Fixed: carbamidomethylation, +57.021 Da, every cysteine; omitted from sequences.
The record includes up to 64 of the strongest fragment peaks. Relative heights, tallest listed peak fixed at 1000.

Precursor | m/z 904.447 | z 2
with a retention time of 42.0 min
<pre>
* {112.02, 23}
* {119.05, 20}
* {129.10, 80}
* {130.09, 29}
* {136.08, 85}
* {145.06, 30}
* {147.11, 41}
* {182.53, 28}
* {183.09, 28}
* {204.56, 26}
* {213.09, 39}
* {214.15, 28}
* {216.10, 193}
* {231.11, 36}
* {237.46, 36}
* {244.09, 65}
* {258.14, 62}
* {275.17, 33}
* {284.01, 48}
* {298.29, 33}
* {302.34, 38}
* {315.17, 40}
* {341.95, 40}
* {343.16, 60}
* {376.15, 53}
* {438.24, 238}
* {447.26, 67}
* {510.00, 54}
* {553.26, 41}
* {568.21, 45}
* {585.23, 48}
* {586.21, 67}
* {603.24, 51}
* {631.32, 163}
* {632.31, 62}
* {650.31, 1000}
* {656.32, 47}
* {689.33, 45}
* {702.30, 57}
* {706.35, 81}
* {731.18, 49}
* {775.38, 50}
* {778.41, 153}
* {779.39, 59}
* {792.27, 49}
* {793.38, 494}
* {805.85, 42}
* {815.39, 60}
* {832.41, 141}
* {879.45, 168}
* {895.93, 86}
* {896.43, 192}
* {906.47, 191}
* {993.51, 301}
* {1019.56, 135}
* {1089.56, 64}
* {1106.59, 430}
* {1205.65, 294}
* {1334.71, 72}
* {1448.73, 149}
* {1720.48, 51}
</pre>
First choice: GSSQNEVLNTKPDYQK - 99%
Modifications: none; Bonds covered: 13 of 15; Protein match: Kinetochore-associated protein DSN1 homolog (DSN1, Q9H410); Protein positions: 261-276; Taxon: Homo sapiens; Order not shown by the fragments: G1-S2, S3-Q4
Peak assignments: y1-H2O at 129.10, y1-NH3 at 130.09, immonium Y at 136.08, b2 at 145.06, y1 at 147.11, PD internal at 213.09, SQ internal at 216.10, NE internal at 244.09, y2-NH3 at 258.14, y2 at 275.17, NEV internal at 343.16, PDY internal at 376.15, y3 at 438.24, y4 at 553.26, b6-H2O at 585.23, b6-NH3 at 586.21, b6 at 603.24, y5-H2O at 632.31, y5 at 650.31, b7 at 702.30, y6 at 778.41, b8 at 815.39, y14²⁺ at 832.41, y7 at 879.45, prec-NH3²⁺ at 895.93, y8 at 993.51, y9-NH3 at 1089.56, y9 at 1106.59, y10 at 1205.65, y11 at 1334.71, y12 at 1448.73

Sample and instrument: The sample was obtained from Homo sapiens. Precursor fragmentation: HCD.